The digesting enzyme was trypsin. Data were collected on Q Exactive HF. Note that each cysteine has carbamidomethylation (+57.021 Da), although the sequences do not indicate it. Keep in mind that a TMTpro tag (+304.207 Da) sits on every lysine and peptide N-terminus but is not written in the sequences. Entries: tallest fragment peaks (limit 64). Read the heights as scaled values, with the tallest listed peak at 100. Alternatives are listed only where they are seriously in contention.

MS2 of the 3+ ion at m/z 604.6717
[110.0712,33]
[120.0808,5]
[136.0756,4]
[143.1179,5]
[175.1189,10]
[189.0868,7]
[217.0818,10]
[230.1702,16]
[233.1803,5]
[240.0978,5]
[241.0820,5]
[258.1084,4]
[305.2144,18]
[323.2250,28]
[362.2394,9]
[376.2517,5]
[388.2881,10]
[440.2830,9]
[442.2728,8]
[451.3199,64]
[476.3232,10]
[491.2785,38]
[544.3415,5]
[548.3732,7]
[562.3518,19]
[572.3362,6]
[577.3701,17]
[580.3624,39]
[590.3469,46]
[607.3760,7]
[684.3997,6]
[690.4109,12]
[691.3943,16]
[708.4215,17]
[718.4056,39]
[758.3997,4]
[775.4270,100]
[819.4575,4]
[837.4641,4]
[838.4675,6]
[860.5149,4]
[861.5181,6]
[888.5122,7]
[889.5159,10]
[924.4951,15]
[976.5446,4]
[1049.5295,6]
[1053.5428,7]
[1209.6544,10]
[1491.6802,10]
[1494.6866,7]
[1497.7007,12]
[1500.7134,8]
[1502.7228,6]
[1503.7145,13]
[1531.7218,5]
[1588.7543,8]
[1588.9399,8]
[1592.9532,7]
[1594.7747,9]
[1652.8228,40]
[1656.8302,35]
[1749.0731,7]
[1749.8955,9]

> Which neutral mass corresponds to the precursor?
That works out to 1810.993 Da: (m/z − 1.00728) × 3.

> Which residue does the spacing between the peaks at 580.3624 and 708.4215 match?
The observed gap, 128.0591, agrees with the residue mass of glutamine (Q), 128.0586.

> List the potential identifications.
GEVQGLSEQEK, probability 99%

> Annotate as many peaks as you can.
- 189.0868: int(SE-CO)
- 217.0818: int(SE)
- 240.0978: int(EQ-H2O)
- 258.1084: int(EQ)
- 305.2144: intact tag
- 362.2394: b1
- 451.3199: y1
- 491.2785: b2
- 562.3518: a3
- 572.3362: b3-H2O
- 580.3624: y2
- 590.3469: b3
- 690.4109: y3-H2O
- 691.3943: y3-NH3
- 708.4215: y3
- 718.4056: b4
- 758.3997: b5-NH3
- 775.4270: b5
- 819.4575: y4-H2O
- 837.4641: y4
- 860.5149: a6
- 888.5122: b6
- 924.4951: y5

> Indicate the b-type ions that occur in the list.
b1, b2, b3, b4, b5 and b6.

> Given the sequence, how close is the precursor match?
By calculation the m/z is 604.6713, which means an error of +0.6 ppm.